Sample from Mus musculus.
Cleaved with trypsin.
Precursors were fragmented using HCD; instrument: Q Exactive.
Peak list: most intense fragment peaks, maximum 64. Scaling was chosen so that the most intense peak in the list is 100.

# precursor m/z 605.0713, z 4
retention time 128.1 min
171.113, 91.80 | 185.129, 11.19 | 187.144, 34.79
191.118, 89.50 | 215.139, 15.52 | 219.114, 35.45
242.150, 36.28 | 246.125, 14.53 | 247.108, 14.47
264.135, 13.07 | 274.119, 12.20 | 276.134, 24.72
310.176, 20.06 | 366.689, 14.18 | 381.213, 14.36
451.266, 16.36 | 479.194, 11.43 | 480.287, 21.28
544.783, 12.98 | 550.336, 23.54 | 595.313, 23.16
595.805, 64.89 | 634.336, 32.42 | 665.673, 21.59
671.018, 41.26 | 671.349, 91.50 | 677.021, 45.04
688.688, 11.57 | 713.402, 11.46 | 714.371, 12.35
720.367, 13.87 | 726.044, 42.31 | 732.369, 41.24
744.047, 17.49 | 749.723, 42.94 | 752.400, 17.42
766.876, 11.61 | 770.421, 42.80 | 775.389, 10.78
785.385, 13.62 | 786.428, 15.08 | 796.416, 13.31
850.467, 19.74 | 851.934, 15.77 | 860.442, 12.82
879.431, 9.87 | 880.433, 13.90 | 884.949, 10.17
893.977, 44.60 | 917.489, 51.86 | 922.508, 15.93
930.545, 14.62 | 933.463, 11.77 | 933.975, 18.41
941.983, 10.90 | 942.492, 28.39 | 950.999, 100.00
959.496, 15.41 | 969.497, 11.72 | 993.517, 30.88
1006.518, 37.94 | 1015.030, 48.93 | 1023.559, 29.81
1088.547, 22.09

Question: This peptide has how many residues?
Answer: Number of residues: 21.

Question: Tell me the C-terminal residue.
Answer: Lysine [K].

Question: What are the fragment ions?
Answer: 950.999 -> y16 2+, 171.113 -> b2, 191.118 -> internal AF-CO, 1015.030 -> y17 2+, 677.021 -> y17 3+, 893.977 -> y15 2+, 749.723 -> y19 3+, 726.044 -> y18 3+, 732.369 -> y6, 1006.518 -> y17-NH3 2+, 242.150 -> b3, 219.114 -> internal AF, 634.336 -> y16 3+, 942.492 -> y16-NH3 2+, 276.134 -> internal FQ, 595.313 -> y5, 1088.547 -> y9, 480.287 -> y4, 310.176 -> y2, 850.467 -> y14 2+, 959.496 -> y8, 786.428 -> y13 2+, 381.213 -> y3, 366.689 -> y6 2+, 544.783 -> y18 4+, 969.497 -> b17 2+

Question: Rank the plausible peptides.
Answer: AVAFQNSQTRIIENLHDVAYK - 99%